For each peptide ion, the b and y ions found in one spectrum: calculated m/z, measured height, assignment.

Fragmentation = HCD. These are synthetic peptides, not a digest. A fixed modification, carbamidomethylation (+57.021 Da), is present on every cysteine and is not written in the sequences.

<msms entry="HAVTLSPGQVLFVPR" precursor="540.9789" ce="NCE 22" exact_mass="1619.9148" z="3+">
<peaks>
<Peak MZ="209.1033" I="0.030" annotation="b_2"/>
<Peak MZ="272.1717" I="0.140" annotation="y_2"/>
<Peak MZ="305.1714" I="0.020" annotation="b_6^2"/>
<Peak MZ="308.1717" I="0.030" annotation="b_3"/>
<Peak MZ="316.2000" I="0.130" annotation="y_5^2"/>
<Peak MZ="353.6978" I="0.010" annotation="b_7^2"/>
<Peak MZ="365.7342" I="0.070" annotation="y_6^2"/>
<Peak MZ="371.2401" I="0.210" annotation="y_3"/>
<Peak MZ="382.2085" I="0.110" annotation="b_8^2"/>
<Peak MZ="409.2194" I="0.020" annotation="b_4"/>
<Peak MZ="429.7634" I="0.040" annotation="y_7^2"/>
<Peak MZ="446.2378" I="0.290" annotation="b_9^2"/>
<Peak MZ="495.7720" I="0.680" annotation="b_10^2"/>
<Peak MZ="506.8005" I="0.590" annotation="y_9^2"/>
<Peak MZ="518.3085" I="0.960" annotation="y_4"/>
<Peak MZ="522.3035" I="0.160" annotation="b_5"/>
<Peak MZ="550.3166" I="0.040" annotation="y_10^2"/>
<Peak MZ="552.3140" I="0.200" annotation="b_11^2"/>
<Peak MZ="609.3355" I="0.720" annotation="b_6"/>
<Peak MZ="625.8482" I="0.070" annotation="b_12^2"/>
<Peak MZ="631.3926" I="1.000" annotation="y_5"/>
<Peak MZ="675.3824" I="0.010" annotation="b_13^2"/>
<Peak MZ="730.4610" I="0.360" annotation="y_6"/>
<Peak MZ="763.4097" I="0.080" annotation="b_8"/>
<Peak MZ="858.5196" I="0.040" annotation="y_7"/>
<Peak MZ="891.4683" I="0.440" annotation="b_9"/>
<Peak MZ="915.5411" I="0.050" annotation="y_8"/>
<Peak MZ="990.5367" I="0.210" annotation="b_10"/>
<Peak MZ="1012.5938" I="0.030" annotation="y_9"/>
<Peak MZ="1103.6207" I="0.020" annotation="b_11"/>
</peaks>
</msms>

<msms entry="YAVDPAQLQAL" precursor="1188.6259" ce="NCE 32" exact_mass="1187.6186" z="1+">
<peaks>
<Peak MZ="132.1019" I="0.130" annotation="y_1"/>
<Peak MZ="235.1077" I="0.820" annotation="b_2"/>
<Peak MZ="331.1976" I="0.240" annotation="y_3"/>
<Peak MZ="334.1761" I="0.200" annotation="b_3"/>
<Peak MZ="449.2031" I="0.910" annotation="b_4"/>
<Peak MZ="546.2559" I="0.290" annotation="b_5"/>
<Peak MZ="617.2930" I="0.450" annotation="b_6"/>
<Peak MZ="740.4301" I="0.660" annotation="y_7"/>
<Peak MZ="745.3515" I="1.000" annotation="b_7"/>
<Peak MZ="858.4356" I="0.610" annotation="b_8"/>
<Peak MZ="986.4942" I="0.180" annotation="b_9"/>
</peaks>
</msms>

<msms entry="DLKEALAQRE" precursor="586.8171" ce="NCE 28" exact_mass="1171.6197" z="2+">
<peaks>
<Peak MZ="148.0604" I="0.010" annotation="y_1"/>
<Peak MZ="229.1183" I="0.060" annotation="b_2"/>
<Peak MZ="304.1616" I="0.050" annotation="y_2"/>
<Peak MZ="357.2133" I="0.070" annotation="b_3"/>
<Peak MZ="432.2201" I="0.100" annotation="y_3"/>
<Peak MZ="472.7616" I="1.000" annotation="y_8^2"/>
<Peak MZ="486.2558" I="0.240" annotation="b_4"/>
<Peak MZ="503.2572" I="0.340" annotation="y_4"/>
<Peak MZ="513.2905" I="0.120" annotation="b_9^2"/>
<Peak MZ="529.3036" I="0.540" annotation="y_9^2"/>
<Peak MZ="557.2930" I="0.120" annotation="b_5"/>
<Peak MZ="616.3413" I="0.280" annotation="y_5"/>
<Peak MZ="670.3770" I="0.060" annotation="b_6"/>
<Peak MZ="687.3784" I="0.500" annotation="y_6"/>
<Peak MZ="741.4141" I="0.020" annotation="b_7"/>
<Peak MZ="816.4210" I="0.650" annotation="y_7"/>
<Peak MZ="944.5160" I="0.090" annotation="y_8"/>
</peaks>
</msms>

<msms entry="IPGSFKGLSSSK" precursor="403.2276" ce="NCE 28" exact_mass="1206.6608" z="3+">
<peaks>
<Peak MZ="147.1128" I="0.040" annotation="y_1"/>
<Peak MZ="211.1441" I="0.010" annotation="b_2"/>
<Peak MZ="234.1448" I="0.030" annotation="y_2"/>
<Peak MZ="321.1768" I="0.020" annotation="y_3"/>
<Peak MZ="408.2089" I="0.080" annotation="y_4"/>
<Peak MZ="427.2425" I="0.020" annotation="y_8^2"/>
<Peak MZ="470.7585" I="0.060" annotation="y_9^2"/>
<Peak MZ="499.2693" I="0.310" annotation="y_10^2"/>
<Peak MZ="521.2930" I="0.020" annotation="y_5"/>
<Peak MZ="547.7957" I="1.000" annotation="y_11^2"/>
<Peak MZ="578.3144" I="0.160" annotation="y_6"/>
<Peak MZ="687.3824" I="0.010" annotation="b_7"/>
<Peak MZ="706.4094" I="0.050" annotation="y_7"/>
<Peak MZ="853.4778" I="0.020" annotation="y_8"/>
<Peak MZ="940.5098" I="0.030" annotation="y_9"/>
<Peak MZ="997.5313" I="0.050" annotation="y_10"/>
</peaks>
</msms>

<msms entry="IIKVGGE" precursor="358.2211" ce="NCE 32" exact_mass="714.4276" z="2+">
<peaks>
<Peak MZ="148.0604" I="0.180" annotation="y_1"/>
<Peak MZ="205.0819" I="0.220" annotation="y_2"/>
<Peak MZ="227.1754" I="0.040" annotation="b_2"/>
<Peak MZ="262.1034" I="0.190" annotation="y_3"/>
<Peak MZ="361.1718" I="0.320" annotation="y_4"/>
<Peak MZ="489.2667" I="1.000" annotation="y_5"/>
<Peak MZ="602.3508" I="0.560" annotation="y_6"/>
</peaks>
</msms>

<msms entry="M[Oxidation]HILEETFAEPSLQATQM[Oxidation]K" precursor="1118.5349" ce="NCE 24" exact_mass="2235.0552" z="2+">
<peaks>
<Peak MZ="285.1016" I="0.556" annotation="b_2"/>
<Peak MZ="398.1856" I="0.444" annotation="b_3"/>
<Peak MZ="511.2697" I="0.222" annotation="b_4"/>
<Peak MZ="594.2916" I="0.222" annotation="y_5"/>
<Peak MZ="640.3123" I="0.222" annotation="b_5"/>
<Peak MZ="769.3549" I="0.222" annotation="b_6"/>
<Peak MZ="1017.4710" I="0.222" annotation="b_8"/>
<Peak MZ="1019.5190" I="1.000" annotation="y_9"/>
<Peak MZ="1088.5081" I="0.333" annotation="b_9"/>
<Peak MZ="1148.5616" I="0.556" annotation="y_10"/>
<Peak MZ="1217.5507" I="0.778" annotation="b_10"/>
<Peak MZ="1219.5988" I="0.222" annotation="y_11"/>
<Peak MZ="1366.6671" I="0.222" annotation="y_12"/>
<Peak MZ="1467.7148" I="0.333" annotation="y_13"/>
<Peak MZ="1725.8000" I="0.222" annotation="y_15"/>
<Peak MZ="1838.8840" I="0.222" annotation="y_16"/>
<Peak MZ="1951.9681" I="0.222" annotation="y_17"/>
</peaks>
</msms>

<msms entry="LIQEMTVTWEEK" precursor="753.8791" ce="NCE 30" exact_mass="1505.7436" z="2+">
<peaks>
<Peak MZ="147.1128" I="0.122" annotation="y_1"/>
<Peak MZ="227.1754" I="0.427" annotation="b_2"/>
<Peak MZ="276.1554" I="0.195" annotation="y_2"/>
<Peak MZ="355.2340" I="0.329" annotation="b_3"/>
<Peak MZ="405.1980" I="0.159" annotation="y_3"/>
<Peak MZ="484.2766" I="0.219" annotation="b_4"/>
<Peak MZ="512.2444" I="0.012" annotation="y_8^2"/>
<Peak MZ="591.2773" I="0.439" annotation="y_4"/>
<Peak MZ="615.3171" I="0.061" annotation="b_5"/>
<Peak MZ="640.7950" I="0.073" annotation="y_10^2"/>
<Peak MZ="692.3250" I="1.000" annotation="y_5"/>
<Peak MZ="697.3370" I="0.024" annotation="y_11^2"/>
<Peak MZ="716.3647" I="0.024" annotation="b_6"/>
<Peak MZ="791.3934" I="0.500" annotation="y_6"/>
<Peak MZ="892.4411" I="0.817" annotation="y_7"/>
<Peak MZ="1023.4816" I="0.792" annotation="y_8"/>
<Peak MZ="1152.5242" I="0.951" annotation="y_9"/>
<Peak MZ="1280.5828" I="0.732" annotation="y_10"/>
<Peak MZ="1393.6667" I="0.024" annotation="y_11"/>
</peaks>
</msms>